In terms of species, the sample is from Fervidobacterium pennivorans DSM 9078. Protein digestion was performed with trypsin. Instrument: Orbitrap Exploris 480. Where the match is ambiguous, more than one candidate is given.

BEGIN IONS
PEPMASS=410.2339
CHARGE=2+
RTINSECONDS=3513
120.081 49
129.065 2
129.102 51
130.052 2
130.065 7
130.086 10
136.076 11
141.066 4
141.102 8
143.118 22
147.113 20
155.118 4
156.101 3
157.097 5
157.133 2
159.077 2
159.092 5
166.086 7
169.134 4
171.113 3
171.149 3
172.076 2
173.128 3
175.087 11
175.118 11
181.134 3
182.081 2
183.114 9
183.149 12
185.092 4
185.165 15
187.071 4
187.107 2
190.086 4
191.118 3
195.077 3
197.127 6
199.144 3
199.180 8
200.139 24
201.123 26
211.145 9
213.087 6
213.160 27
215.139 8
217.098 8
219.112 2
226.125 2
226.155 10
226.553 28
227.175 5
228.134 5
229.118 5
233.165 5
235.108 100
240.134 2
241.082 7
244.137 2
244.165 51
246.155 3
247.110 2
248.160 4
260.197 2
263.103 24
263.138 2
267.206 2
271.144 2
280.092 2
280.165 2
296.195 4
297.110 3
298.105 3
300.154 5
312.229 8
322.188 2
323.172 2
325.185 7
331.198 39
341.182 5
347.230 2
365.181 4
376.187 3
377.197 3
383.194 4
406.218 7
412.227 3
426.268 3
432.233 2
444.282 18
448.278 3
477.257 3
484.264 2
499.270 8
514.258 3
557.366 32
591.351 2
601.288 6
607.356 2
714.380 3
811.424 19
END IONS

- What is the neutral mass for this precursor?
  818.453 Da, where the mass equals 2 times (m/z − 1.00728).

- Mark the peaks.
  147.11	y1 +K
244.17	y2 +P
331.20	y3 +S
444.28	y4 +I
557.37	y5 +L
263.10	b2 +DF
376.19	b3 +L
129.10	y1-H2O
130.09	y1-NH3
226.16	y2-H2O
426.27	y4-H2O
235.11	a2
120.08	immonium F

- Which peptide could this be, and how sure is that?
  DFLISPK
Estimated confidence: almost certain, 98%

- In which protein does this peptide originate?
  DNA-directed RNA polymerase subunit beta' (rpoC, H9UF08), residues 920 to 926.

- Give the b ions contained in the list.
  b2 and b3.

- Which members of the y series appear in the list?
  y1, y2, y3, y4 and y5.